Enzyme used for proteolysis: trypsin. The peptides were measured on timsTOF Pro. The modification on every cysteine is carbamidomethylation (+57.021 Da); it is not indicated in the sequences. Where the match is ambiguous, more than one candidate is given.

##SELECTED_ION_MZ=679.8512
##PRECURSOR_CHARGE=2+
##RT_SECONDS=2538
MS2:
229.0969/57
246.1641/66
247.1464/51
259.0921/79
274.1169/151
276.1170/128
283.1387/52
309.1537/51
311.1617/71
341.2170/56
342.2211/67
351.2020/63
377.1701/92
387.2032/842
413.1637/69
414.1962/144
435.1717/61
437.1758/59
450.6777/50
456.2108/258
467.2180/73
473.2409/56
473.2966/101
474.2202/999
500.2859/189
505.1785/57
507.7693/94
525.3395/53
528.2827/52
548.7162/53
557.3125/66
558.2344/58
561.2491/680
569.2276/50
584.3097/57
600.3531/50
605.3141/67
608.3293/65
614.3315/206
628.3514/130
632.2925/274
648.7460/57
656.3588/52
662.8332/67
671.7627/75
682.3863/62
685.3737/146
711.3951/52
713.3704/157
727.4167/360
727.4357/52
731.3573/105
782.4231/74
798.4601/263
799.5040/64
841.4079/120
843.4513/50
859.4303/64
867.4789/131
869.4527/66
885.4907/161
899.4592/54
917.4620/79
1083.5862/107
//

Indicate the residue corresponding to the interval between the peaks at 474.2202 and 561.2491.
The peaks are 87.0289 apart, matching serine (S) with residue mass 87.0320.

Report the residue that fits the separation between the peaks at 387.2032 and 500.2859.
A difference of 113.0827 is observed; it matches leucine or isoleucine (L/I), residue mass 113.0841.

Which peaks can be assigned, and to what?
276.1170 [y2], 377.1701 [y3], 474.2202 [y4], 561.2491 [y5], 632.2925 [y6], 731.3573 [y7], 859.4303 [y8], 274.1169 [b2], 387.2032 [b3], 500.2859 [b4], 628.3514 [b5], 727.4167 [b6], 798.4601 [b7], 885.4907 [b8], 1083.5862 [b10], 259.0921 [y2-NH3], 456.2108 [y4-H2O], 841.4079 [y8-H2O], 867.4789 [b8-H2O], 600.3531 [a5], 341.2170 [internal-IQV], 414.1962 [internal-SPTQ]

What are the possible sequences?
LCLIQVASPTQE - 0.99

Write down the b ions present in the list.
b2, b3, b4, b5, b6, b7, b8 and b10.

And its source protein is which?
Ribonuclease D (rnd, A0A0H3CAA2), residues 39 to 50.

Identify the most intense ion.
m/z 474.2202 is labelled y4, which refers to the last 4 residues (PTQE), charge 1+.

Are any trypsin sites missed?
Count: 0.